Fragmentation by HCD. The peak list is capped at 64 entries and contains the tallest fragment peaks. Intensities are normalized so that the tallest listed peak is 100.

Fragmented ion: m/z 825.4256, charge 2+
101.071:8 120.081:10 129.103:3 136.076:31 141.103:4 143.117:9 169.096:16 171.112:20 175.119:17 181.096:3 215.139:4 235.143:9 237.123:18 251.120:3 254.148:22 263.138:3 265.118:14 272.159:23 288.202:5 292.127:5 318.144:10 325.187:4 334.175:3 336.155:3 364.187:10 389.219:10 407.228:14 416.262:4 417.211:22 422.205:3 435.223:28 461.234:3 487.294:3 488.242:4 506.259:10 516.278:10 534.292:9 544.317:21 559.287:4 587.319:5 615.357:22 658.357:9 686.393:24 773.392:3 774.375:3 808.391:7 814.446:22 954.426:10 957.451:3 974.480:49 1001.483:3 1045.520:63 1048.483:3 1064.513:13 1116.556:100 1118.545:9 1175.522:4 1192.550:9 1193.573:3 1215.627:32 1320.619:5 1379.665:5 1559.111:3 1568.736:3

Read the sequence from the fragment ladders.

For precursor m/z 825.4256 and charge 2+: neutral mass 1648.837 Da.

The y series goes from the C-terminus, and its starting value is water plus a proton (19.018):
y1 175.119: +156.101 = R
y2 288.202: +113.083 = L/I
y3 416.262: +128.060 = Q
y4 487.294: +71.032 = A
y5 544.317: +57.023 = G
y6 615.357: +71.040 = A
y7 686.393: +71.036 = A
y8 814.446: +128.053 = Q
y9 974.480: +160.034 = C(+57.02)
y10 1045.520: +71.040 = A
y11 1116.556: +71.036 = A
y12 1215.627: +99.071 = V
Gap from the last y ion to MH+: 434.22 = residues left unassigned

In the b series, reading runs from the N-terminus and begins at a proton (1.007):
b2 171.112: +170.105 = a gap consistent with A + V, or G + L/I
b3 272.159: +101.047 = T
b4 435.223: +163.064 = Y
b5 534.292: +99.069 = V

These steps get as far as [170.105]TYVAAC[+57.0215]QAAGAQLR, leaving the gaps open. L = Leu or Ile.

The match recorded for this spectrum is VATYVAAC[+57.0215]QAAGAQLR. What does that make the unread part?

The gap of 170.105 is VA, calculated 170.106.
Peptide mass: 1648.836 Da (calculated).

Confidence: 99%
Ions assigned: {"y1": 175.119, "y2": 288.202, "y3": 416.262, "y4": 487.294, "y5": 544.317, "y6": 615.357, "y7": 686.393, "y8": 814.446, "y9": 974.480, "y10": 1045.520, "y11": 1116.556, "y12": 1215.627, "b2": 171.112, "b3": 272.159, "b4": 435.223, "b5": 534.292, "y9-NH3": 957.451, "b3-H2O": 254.148, "b4-H2O": 417.211, "b5-H2O": 516.278, "b6-H2O": 587.319, "b7-H2O": 658.357, "a2": 143.117, "a4": 407.228, "YV-CO internal": 235.143, "TY-CO internal": 237.123, "YV internal": 263.138, "TY internal": 265.118, "ATY-H2O internal": 318.144, "YVA internal": 334.175, "ATY internal": 336.155, "TYV internal": 364.187, "immonium Q": 101.071, "immonium Y": 136.076}